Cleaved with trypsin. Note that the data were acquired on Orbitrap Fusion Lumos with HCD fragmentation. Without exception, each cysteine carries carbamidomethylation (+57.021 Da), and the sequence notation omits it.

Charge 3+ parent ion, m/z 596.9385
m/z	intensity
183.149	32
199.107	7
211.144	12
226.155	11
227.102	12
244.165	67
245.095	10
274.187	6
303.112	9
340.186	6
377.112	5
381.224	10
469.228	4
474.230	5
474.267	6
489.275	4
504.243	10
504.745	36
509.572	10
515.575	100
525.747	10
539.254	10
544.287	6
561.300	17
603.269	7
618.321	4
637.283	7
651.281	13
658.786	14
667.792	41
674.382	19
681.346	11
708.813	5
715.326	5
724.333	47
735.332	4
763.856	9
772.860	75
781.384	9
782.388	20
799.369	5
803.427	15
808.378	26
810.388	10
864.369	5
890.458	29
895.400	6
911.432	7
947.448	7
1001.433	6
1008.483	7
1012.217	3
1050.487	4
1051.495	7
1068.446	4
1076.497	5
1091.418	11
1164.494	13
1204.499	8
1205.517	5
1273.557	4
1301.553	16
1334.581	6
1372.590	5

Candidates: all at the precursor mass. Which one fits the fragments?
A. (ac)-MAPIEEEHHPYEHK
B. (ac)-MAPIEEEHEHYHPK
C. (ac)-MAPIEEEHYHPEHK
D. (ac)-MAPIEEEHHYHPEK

Answer: B

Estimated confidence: 0.99
Peak identities: y(2) at 244.165, y(3) at 381.224, y(4) at 544.287, y(5) at 681.346, y(6) at 810.388, y(7) at 947.448, y(7)++ at 474.230, y(8) at 1076.497, y(9)++ at 603.269, y(10) at 1334.581, y(10)++ at 667.792, y(11)++ at 724.333, y(12)++ at 772.860, y(12)+++ at 515.575, y(13)++ at 808.378, y(13)+++ at 539.254, b(2) at 245.095, y(2)-H2O at 226.155, y(10)-H2O++ at 658.786, y(11)-H2O++ at 715.326, y(12)-H2O++ at 763.856, y(13)-H2O++ at 799.369, int. PI-CO at 183.149, int. PI at 211.144, int. PIE at 340.186, int. PIEE at 469.228, int. PIEEEH at 735.332